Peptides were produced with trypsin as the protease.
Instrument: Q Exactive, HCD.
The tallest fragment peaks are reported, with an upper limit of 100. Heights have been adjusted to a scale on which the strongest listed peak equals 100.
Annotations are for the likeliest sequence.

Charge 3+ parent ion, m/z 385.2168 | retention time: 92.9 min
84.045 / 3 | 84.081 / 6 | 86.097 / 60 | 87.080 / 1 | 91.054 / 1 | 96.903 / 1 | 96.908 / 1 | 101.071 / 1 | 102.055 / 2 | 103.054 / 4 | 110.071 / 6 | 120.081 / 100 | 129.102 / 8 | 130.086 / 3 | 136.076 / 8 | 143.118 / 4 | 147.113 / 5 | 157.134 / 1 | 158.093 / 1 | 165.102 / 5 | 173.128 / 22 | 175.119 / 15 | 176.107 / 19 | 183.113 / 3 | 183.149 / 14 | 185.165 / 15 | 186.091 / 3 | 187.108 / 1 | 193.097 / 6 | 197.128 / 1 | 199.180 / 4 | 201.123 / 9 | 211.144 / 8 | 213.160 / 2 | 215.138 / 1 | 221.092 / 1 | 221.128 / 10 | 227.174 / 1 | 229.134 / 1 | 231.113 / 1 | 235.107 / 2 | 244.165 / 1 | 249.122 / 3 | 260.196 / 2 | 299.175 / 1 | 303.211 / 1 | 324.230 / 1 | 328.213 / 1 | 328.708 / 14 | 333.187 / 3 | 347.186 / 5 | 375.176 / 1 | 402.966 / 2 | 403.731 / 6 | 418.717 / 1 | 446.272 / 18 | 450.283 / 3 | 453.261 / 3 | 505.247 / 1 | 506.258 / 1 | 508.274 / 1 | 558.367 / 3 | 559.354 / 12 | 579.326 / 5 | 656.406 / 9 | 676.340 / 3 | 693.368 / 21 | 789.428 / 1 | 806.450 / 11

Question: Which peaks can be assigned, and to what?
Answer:
175.119 y_1
303.211 y_2
450.283 y_3
579.326 y_4
693.368 y_5
347.186 y_5++
806.450 y_6
403.731 y_6++
453.261 y_7++
249.122 b_2
158.093 y_1-NH3
676.340 y_5-NH3
789.428 y_6-NH3
231.113 b_2-H2O
221.128 a_2
173.128 int TV-CO
183.113 int TV-H2O
185.165 int VI-CO
201.123 int TV
213.160 int VI
84.045 Imm-E-H2O
84.081 Imm-K-NH3
86.097 Imm-L/I
102.055 Imm-E
120.081 Imm-F

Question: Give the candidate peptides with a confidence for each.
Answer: FTVINEFKR, probability 0.99

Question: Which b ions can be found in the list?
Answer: b2.

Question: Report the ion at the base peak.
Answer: The peak at m/z 120.081 is the ion Imm-F, which here means the immonium ion of phenylalanine.

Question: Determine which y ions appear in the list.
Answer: y1, y2, y3, y4, y5, y6 and y7.